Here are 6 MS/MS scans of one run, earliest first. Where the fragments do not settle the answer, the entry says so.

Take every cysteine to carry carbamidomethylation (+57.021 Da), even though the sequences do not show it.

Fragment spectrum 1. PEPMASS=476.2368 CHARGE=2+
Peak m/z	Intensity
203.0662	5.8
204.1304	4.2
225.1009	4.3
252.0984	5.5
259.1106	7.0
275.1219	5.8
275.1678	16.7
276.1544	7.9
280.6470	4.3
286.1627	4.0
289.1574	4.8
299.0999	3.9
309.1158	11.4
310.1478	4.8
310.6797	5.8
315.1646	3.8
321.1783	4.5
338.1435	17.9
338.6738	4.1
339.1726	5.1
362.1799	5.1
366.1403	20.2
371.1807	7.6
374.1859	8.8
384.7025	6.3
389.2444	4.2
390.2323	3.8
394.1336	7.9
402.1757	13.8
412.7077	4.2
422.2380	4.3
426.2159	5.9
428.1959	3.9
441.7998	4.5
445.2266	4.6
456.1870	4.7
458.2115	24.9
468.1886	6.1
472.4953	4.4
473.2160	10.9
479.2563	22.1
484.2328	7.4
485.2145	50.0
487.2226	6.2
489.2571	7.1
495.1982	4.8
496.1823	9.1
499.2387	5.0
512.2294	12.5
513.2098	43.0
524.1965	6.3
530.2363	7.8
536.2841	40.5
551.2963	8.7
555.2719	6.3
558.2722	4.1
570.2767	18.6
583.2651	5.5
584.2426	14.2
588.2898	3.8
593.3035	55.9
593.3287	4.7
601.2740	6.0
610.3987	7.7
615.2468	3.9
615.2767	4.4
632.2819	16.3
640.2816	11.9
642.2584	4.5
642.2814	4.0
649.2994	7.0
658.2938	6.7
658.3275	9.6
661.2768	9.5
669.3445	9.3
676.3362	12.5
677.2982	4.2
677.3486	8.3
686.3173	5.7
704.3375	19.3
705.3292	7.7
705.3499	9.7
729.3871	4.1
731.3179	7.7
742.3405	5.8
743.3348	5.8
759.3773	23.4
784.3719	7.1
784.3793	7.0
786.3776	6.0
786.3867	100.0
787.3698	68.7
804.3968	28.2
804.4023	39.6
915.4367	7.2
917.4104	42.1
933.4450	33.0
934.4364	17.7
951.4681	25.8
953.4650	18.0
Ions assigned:
204.13 → y2
259.11 → b2-NH3
275.17 → y3
338.67 → y8++
422.24 → y4
456.19 → b5-NH3
473.22 → b5
479.26 → y5
512.23 → b6-H2O
513.21 → b6-NH3
530.24 → b6
536.28 → y6
593.30 → y7
658.33 → y8-H2O
676.34 → y8
677.30 → b7
731.32 → b8-NH3
786.39 → y9-H2O
787.37 → y9-NH3
804.40 → y9
951.47 → p
Plausible peptides:
1. FQT[-18.0106]GGGFAGK (90%)
Calculated monoisotopic mass: 950.4610 Da
Protein's organism: Caulobacter vibrioides
Precursor neutral mass: 950.459 Da

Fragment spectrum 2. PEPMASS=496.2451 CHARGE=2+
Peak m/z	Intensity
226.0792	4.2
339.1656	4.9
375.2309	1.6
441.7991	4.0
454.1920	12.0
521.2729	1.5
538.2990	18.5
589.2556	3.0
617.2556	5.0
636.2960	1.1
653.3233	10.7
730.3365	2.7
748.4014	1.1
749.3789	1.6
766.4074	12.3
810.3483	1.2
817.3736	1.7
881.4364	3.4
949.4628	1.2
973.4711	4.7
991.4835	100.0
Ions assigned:
226.08 → b2
339.17 → b3
375.23 → y3
454.19 → b4
521.27 → y4-NH3
538.30 → y4
589.26 → a5
617.26 → b5
636.30 → y5-NH3
653.32 → y5
730.34 → b6
748.40 → y6-H2O
749.38 → y6-NH3
766.41 → y6
817.37 → b7
991.48 → p
Plausible peptides:
1. QD[-18.0106]IDYLSR (70%)
Precursor neutral mass: 990.476 Da

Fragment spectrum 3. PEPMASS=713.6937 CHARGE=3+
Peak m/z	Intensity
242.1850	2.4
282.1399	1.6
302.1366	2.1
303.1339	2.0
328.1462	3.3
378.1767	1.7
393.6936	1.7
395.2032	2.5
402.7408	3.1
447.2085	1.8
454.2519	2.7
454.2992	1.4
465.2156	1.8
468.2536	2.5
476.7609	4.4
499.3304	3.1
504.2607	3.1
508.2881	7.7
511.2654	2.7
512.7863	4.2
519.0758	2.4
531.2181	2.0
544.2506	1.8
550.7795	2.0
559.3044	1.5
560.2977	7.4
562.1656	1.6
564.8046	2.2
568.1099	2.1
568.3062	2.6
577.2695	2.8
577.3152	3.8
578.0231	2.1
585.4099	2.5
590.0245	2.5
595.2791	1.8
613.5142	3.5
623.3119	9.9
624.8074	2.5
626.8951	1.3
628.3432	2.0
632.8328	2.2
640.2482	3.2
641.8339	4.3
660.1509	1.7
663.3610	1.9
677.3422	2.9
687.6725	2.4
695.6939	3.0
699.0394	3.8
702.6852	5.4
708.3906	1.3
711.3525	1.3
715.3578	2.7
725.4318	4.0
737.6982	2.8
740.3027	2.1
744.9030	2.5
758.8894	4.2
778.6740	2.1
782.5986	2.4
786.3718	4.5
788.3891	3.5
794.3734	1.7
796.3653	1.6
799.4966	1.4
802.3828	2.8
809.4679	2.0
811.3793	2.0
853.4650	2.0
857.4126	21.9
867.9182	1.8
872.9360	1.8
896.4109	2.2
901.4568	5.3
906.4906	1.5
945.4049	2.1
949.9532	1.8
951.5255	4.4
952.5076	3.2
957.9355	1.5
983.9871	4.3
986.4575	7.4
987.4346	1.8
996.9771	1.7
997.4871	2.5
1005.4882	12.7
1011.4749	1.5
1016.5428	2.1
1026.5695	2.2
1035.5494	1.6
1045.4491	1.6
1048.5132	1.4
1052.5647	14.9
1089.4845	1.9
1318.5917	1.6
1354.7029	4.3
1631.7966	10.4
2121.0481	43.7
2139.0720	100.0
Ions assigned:
242.19 → b2
302.14 → int(TQ[+0.9840]A)
378.18 → y3-NH3
393.69 → y6++
395.20 → y3
402.74 → b7-H2O++
499.33 → b4
508.29 → y4
544.25 → y9++
568.31 → b10-H2O++
577.32 → b10++
623.31 → y5
632.83 → b11-H2O++
641.83 → b11++
677.34 → b12++
708.39 → b6-NH3
725.43 → b6
758.89 → b13++
786.37 → y6
857.41 → y7
872.94 → b15++
901.46 → b16++
951.53 → b8
986.46 → y8
996.98 → y17-H2O++
997.49 → y17-NH3++
1035.55 → b9-NH3
1052.56 → b9
1631.80 → b14
2139.07 → p
Plausible peptides:
1. KLTRPEPETTQ[+0.9840]AYDLGYR (99%)
Calculated monoisotopic mass: 2138.0644 Da
Protein's organism: Caulobacter vibrioides
Precursor neutral mass: 2138.059 Da

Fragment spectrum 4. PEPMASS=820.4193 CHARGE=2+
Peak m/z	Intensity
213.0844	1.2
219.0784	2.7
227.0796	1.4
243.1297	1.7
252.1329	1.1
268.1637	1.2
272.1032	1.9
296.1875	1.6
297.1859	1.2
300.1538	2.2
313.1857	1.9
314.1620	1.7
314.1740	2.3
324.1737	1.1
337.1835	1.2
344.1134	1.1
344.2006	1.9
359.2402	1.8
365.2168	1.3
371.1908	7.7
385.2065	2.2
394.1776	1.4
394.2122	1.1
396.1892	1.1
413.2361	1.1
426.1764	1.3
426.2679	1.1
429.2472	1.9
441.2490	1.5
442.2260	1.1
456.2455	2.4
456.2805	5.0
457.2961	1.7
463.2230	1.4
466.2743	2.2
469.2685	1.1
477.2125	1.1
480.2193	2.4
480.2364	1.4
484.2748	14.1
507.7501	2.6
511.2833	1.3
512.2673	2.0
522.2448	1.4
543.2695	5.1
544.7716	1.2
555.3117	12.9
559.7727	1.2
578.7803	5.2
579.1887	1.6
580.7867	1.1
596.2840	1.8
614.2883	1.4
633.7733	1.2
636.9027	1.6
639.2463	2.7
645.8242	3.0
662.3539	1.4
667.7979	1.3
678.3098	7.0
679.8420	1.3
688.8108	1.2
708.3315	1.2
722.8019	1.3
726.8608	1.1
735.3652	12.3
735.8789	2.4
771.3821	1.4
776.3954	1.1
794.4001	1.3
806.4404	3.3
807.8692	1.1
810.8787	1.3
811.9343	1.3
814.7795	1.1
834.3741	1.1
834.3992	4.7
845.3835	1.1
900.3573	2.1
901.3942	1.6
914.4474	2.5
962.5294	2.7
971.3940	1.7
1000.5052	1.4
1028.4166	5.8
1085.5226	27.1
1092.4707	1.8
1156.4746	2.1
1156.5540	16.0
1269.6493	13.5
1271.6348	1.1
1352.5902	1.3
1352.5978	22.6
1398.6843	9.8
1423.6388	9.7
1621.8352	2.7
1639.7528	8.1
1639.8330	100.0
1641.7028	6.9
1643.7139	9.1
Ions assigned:
252.13 → int(AT[-18.0106]P)
300.15 → int(VAE)
371.19 → b4
385.21 → int(AELA)
413.24 → int(VAEL)
442.23 → int(PGVTS)
456.28 → a5
466.27 → b5-H2O
484.27 → b5
507.75 → y10++
543.27 → y11++
555.31 → b6
578.78 → y12++
678.31 → y6
726.86 → y15-NH3++
735.37 → y15++
776.40 → y16-NH3++
806.44 → b9
834.40 → y8
962.53 → b11
1085.52 → y11
1156.55 → y12
1269.65 → y13
1398.68 → y14
1639.83 → p
Plausible peptides:
1. AVAELAAT[-18.0106]PGVTSEEGR (85%)
Calculated monoisotopic mass: 1638.8213 Da
Protein's organism: Caulobacter vibrioides
Precursor neutral mass: 1638.824 Da

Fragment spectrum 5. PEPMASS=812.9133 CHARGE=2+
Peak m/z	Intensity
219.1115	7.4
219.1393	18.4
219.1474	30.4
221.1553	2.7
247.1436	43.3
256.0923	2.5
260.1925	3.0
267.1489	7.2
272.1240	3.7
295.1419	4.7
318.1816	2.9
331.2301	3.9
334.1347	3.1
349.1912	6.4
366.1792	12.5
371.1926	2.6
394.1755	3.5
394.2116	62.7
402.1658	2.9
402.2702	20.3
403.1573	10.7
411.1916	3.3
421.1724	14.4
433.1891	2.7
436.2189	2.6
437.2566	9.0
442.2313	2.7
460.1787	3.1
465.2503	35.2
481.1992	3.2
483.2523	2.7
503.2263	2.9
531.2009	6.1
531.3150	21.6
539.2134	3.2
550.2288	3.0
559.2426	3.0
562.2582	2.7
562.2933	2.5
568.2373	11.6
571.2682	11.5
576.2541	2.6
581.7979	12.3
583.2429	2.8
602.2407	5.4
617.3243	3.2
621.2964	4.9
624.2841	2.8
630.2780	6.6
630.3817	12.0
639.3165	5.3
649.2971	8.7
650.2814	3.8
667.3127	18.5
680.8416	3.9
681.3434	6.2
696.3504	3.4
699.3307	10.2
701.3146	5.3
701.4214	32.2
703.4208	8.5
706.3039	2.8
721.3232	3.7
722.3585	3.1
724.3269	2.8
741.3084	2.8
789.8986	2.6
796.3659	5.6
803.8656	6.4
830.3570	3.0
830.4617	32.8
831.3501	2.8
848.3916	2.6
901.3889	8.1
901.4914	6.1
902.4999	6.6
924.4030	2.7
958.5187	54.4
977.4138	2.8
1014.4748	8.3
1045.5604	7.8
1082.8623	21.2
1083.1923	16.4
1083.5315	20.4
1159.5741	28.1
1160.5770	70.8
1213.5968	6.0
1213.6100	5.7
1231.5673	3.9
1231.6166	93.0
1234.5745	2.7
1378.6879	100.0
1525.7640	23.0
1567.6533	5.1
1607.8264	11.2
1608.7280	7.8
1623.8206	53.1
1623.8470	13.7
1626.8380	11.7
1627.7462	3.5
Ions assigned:
219.11 → int(FA)
219.15 → a2
247.14 → b2
260.19 → y2
267.15 → int(FF-CO)
272.12 → int(AEA)
295.14 → int(FF)
331.23 → y3
366.18 → int(FFA)
371.19 → int(AEAV)
394.21 → b3
402.27 → y4
421.17 → int(FAN[+0.9840]S)
437.26 → a4
465.25 → b4
531.32 → y5
562.26 → b5-H2O
630.38 → y6
639.32 → a6
649.30 → b6-H2O
650.28 → b6-NH3
667.31 → b6
680.84 → y14-H2O++
681.34 → y14-NH3++
701.42 → y7
724.33 → b7
830.46 → y8
901.49 → y9
902.50 → y9 isotope
924.40 → b9
958.52 → y10
1045.56 → y11
1160.58 → y12
1213.61 → y13-H2O
1231.62 → y13
1378.69 → y14
1525.76 → y15
Plausible peptides:
1. VFFAN[+0.9840]SGAEAVEAAIK (99%)
Calculated monoisotopic mass: 1623.8144 Da
Protein's organism: Caulobacter vibrioides
Precursor neutral mass: 1623.812 Da

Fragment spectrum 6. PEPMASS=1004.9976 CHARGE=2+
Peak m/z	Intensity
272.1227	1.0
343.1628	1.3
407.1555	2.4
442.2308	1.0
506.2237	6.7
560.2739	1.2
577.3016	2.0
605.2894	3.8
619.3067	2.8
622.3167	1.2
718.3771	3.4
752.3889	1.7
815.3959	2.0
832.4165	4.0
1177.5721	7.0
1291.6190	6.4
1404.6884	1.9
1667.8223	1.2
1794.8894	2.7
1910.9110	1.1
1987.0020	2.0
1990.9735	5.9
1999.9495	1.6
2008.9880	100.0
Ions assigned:
272.12 → b3
343.16 → b4
407.16 → int(DGAY)
506.22 → b5
605.29 → b6
622.32 → y5
718.38 → b7
752.39 → y13++
815.40 → b8-NH3
832.42 → b8
1177.57 → y10
1291.62 → y11
1404.69 → y12
1794.89 → y16
2008.99 → p
Plausible peptides:
1. VDGAYVLNPTLDEMKESK (90%)
Calculated monoisotopic mass: 2007.9823 Da
Protein's organism: Caulobacter vibrioides
Precursor neutral mass: 2007.981 Da

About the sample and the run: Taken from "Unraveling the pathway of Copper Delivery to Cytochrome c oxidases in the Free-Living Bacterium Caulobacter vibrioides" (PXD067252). Species of origin: Caulobacter vibrioides NA1000. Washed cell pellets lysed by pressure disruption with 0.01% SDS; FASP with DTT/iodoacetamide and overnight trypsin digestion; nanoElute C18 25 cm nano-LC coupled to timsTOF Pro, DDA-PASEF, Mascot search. Conditions of this sample: strain: NA1000; material: whole cells. Proteins were subjected to digestion with trypsin. Mass spectrometer used: timsTOF Pro.